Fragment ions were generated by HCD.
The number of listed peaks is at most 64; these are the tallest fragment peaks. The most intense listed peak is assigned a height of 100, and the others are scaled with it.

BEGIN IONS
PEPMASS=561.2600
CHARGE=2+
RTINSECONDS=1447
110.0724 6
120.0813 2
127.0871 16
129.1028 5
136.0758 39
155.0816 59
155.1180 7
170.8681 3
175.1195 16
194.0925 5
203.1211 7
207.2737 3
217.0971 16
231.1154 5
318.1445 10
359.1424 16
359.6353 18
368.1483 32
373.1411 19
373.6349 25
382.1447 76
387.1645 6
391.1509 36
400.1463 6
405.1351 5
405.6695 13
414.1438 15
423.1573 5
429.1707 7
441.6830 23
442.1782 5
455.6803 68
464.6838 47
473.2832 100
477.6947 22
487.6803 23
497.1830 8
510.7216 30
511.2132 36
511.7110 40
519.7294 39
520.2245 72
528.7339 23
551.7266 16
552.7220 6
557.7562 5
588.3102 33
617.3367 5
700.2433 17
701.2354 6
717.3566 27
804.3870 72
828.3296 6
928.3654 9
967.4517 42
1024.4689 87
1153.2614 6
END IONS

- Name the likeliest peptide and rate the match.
  PGYSEDGGALR
Est. probability: 0.90

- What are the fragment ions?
  127.0871 is a2; 136.0758 is immonium Y; 155.0816 is b2; 175.1195 is y1; 318.1445 is b3; 387.1645 is b4-H2O; 473.2832 is y5; 588.3102 is y6; 717.3566 is y7; 804.3870 is y8; 967.4517 is y9; 1024.4689 is y10